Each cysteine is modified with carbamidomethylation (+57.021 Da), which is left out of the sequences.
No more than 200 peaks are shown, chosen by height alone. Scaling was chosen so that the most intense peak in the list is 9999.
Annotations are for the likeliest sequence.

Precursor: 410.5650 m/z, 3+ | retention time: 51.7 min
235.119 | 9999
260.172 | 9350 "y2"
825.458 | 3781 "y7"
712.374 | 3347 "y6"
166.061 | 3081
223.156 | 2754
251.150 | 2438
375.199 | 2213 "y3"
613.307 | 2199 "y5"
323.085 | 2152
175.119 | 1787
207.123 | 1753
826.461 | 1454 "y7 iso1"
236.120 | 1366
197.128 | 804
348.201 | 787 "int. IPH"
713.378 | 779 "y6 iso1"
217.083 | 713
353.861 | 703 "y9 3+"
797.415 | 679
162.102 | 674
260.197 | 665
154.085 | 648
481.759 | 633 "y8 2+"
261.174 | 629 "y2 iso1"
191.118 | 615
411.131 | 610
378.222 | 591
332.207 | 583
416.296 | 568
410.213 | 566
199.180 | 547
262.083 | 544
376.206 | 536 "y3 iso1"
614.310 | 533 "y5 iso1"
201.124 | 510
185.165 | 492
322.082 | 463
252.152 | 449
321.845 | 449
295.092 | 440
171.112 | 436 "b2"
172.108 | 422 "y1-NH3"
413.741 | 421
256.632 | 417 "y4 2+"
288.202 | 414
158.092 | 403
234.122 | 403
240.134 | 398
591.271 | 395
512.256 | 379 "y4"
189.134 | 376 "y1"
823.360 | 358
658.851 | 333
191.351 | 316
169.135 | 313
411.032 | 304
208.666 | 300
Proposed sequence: GIPHLVTHDAR[Methyl] - favoured, 80%

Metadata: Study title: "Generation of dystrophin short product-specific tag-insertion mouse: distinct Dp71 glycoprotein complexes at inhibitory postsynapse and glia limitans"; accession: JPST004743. Sample organism: Mus musculus. Proteins were proteolysed with trypsin. The measurements used Q Exactive as the mass spectrometer and HCD for fragmentation.